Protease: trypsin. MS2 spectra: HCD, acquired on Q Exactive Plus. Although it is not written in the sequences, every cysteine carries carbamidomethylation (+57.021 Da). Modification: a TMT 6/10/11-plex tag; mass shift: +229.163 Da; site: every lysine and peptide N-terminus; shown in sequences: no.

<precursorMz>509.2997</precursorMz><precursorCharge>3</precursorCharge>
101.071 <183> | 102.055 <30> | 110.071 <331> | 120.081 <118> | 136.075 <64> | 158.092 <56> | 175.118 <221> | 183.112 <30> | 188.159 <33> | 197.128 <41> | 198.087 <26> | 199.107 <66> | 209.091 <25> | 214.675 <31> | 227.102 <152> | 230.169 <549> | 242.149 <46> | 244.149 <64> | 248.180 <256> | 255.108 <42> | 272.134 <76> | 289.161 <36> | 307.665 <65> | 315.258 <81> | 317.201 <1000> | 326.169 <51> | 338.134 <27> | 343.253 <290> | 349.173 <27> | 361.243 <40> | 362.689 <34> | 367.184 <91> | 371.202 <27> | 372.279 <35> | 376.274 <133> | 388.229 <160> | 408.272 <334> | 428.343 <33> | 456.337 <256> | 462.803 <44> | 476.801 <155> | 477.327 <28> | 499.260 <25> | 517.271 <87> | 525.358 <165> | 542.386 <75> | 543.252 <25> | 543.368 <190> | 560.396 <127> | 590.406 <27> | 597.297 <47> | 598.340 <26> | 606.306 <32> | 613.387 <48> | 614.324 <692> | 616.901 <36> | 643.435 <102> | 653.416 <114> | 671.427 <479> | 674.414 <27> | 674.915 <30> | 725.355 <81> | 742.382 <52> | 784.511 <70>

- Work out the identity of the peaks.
  - 101.071: immonium Q
- 102.055: immonium E
- 158.092: y1-NH3
- 175.118: y1
- 199.107: PE-CO internal
- 209.091: PE-H2O internal
- 227.102: PE internal
- 230.169: intact tag
- 242.149: QI internal
- 272.134: y2-NH3
- 289.161: y2
- 307.665: y5^2
- 315.258: a1
- 326.169: PEV internal
- 343.253: b1
- 362.689: y6-H2O^2
- 371.202: y3-NH3
- 388.229: y3
- 428.343: a2
- 456.337: b2
- 499.260: y4-H2O
- 517.271: y4
- 525.358: b3-H2O
- 543.368: b3
- 597.297: y5-NH3
- 614.324: y5
- 643.435: a4
- 653.416: b4-H2O
- 671.427: b4
- 725.355: y6-NH3
- 742.382: y6
- 784.511: b5

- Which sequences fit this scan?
  LISQIQPEVNR (high, 99%)